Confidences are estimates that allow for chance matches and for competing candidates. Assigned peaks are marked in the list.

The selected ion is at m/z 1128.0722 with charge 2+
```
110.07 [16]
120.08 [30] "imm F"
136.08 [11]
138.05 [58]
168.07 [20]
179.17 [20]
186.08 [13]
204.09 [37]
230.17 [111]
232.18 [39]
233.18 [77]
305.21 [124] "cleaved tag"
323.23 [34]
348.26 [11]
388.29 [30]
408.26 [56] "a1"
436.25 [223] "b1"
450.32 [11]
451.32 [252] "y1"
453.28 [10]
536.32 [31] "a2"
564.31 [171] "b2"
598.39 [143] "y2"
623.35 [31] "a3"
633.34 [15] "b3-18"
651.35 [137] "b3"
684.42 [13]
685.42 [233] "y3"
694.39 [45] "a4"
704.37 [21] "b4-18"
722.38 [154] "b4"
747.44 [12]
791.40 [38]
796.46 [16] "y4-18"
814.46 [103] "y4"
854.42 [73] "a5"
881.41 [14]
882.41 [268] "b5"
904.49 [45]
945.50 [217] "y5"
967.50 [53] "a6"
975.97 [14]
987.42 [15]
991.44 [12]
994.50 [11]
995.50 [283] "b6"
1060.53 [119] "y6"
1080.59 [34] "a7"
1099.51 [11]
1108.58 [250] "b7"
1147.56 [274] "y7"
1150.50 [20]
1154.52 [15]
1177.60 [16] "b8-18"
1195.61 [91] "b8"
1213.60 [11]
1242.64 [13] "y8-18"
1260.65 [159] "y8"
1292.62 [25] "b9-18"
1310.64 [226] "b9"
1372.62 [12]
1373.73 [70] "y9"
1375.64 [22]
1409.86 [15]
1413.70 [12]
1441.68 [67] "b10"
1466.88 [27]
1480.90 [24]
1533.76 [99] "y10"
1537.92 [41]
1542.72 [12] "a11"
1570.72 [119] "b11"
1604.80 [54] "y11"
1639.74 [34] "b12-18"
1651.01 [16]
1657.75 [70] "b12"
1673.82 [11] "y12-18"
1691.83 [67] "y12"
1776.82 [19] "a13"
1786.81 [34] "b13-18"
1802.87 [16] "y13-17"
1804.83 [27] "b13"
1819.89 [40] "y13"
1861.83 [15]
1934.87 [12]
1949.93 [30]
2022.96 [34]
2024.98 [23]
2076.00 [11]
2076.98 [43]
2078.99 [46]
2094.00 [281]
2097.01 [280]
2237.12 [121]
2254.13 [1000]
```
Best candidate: (tmtpro)-MQSAC(cam)LLSDMESFK(tmtpro)
Probability: 99%
Theoretical neutral mass: 2254.1293 Da
Mass error: +0.2 ppm
Cleavages seen: 13 of 13
Measured neutral mass: 2254.130 Da

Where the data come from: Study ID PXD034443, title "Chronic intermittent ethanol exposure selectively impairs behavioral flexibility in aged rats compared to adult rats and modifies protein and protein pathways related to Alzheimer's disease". The sample is from Rattus norvegicus. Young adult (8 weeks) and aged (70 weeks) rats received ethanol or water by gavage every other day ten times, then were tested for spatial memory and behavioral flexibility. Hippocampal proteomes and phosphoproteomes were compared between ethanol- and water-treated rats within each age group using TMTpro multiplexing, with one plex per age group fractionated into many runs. The sample: material: hippocampus; time: aged (70 weeks old at start); tmt mix: ethanol gavage and water gavage rats; fraction: 6. Digestion enzyme: trypsin. Instrument for these spectra: Q Exactive HF.